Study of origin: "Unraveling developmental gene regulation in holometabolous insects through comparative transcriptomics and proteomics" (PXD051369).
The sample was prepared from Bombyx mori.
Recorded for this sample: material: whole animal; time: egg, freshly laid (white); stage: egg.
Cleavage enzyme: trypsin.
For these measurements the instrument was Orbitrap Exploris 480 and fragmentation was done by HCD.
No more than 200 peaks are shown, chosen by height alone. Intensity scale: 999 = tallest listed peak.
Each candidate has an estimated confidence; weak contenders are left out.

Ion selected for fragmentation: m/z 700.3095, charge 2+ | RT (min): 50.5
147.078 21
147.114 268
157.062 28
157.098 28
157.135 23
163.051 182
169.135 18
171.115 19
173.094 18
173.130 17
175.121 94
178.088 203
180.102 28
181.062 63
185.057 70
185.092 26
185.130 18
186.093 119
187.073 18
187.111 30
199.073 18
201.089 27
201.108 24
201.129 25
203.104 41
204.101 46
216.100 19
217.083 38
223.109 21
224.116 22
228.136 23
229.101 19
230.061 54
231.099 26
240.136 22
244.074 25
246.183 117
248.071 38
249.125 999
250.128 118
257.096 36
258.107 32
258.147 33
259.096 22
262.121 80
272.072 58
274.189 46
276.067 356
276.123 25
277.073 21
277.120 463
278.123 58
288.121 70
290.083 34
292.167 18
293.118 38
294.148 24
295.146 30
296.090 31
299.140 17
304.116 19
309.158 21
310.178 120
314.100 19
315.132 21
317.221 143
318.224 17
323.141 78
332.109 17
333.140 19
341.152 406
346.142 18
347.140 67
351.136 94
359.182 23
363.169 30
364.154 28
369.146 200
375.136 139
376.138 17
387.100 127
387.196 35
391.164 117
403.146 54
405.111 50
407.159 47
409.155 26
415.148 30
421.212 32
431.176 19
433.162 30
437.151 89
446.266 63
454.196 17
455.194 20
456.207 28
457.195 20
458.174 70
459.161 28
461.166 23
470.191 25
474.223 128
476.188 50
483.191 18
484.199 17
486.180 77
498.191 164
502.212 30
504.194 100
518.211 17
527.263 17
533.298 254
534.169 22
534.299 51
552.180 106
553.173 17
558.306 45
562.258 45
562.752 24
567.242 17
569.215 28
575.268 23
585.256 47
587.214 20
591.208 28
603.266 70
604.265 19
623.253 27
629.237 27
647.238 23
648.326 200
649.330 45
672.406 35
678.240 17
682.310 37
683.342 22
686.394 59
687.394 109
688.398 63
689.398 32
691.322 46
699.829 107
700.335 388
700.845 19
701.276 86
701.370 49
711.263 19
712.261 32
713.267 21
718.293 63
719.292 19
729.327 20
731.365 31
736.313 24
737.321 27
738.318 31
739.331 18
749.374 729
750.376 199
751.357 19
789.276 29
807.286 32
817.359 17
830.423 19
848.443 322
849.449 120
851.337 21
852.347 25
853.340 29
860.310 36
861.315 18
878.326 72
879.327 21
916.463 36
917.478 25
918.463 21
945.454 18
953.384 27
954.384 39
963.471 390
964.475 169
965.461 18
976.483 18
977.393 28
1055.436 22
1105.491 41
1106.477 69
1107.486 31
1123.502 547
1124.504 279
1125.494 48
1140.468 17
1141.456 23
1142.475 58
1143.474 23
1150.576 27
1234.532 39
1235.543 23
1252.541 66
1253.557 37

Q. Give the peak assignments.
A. a2 at 249.125, y7 at 749.374, y10 at 1123.502, b2 at 277.120, y9 at 963.471, int(C[+57.0215]D) at 276.067, y8 at 848.443, y10 isotope at 1124.504, y1 at 147.114, y5 at 533.298, y6 at 648.326, y7 isotope at 750.376, y9 isotope at 964.475, y3 at 317.221, int(C[+57.0215]DV) at 375.136, int(EC[+57.0215]D-H2O) at 387.100, y8 isotope at 849.449, a2 isotope at 250.128, y2 at 246.183, b4 at 552.180, b3 at 437.151, int(SEA) at 288.121, y10-NH3 at 1106.477, y11 at 1252.541, y4 at 446.266, int(EC[+57.0215]-H2O) at 272.072, b2 isotope at 278.123, int(DSEA) at 403.146, y5 isotope at 534.299, int(C[+57.0215]DVT) at 476.188, int(EC[+57.0215]D) at 405.111, y6 isotope at 649.330, y10++ at 562.258, y10-H2O at 1105.491, y11-H2O at 1234.532, int(TD) at 217.083, int(C[+57.0215]D-CO) at 248.071, int(EC[+57.0215]) at 290.083, y10-NH3 isotope at 1107.486, y7-H2O at 731.365, int(TDSE) at 433.162, int(EA) at 201.089, a3 at 409.155, y11-H2O isotope at 1235.543, b4-H2O at 534.169, int(C[+57.0215]D) isotope at 277.073, int(AV) at 171.115, int(DSE-H2O) at 314.100, int(TDS) at 304.116, y9-H2O at 945.454, int(EA-CO) at 173.094, int(TD-H2O) at 199.073, int(DSE) at 332.109, y3 isotope at 318.224, int(C[+57.0215]DV) isotope at 376.138

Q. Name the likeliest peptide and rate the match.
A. FEC[+57.0215]DVTDSEAVK (near certain)

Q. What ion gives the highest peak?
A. m/z 249.125 corresponds to a2, i.e. the first 2 residues (FE), charge 1+, minus CO.

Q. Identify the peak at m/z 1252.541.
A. m/z: 1252.541 | Ion: y11 | Description: the last 11 residues (ECDVTDSEAVK), charge 1+

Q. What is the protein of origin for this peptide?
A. Short-chain dehydrogenase/reductase 3 (A0A8R2DJD1), residues 124 to 135 (other genes whose proteins hold it: 1).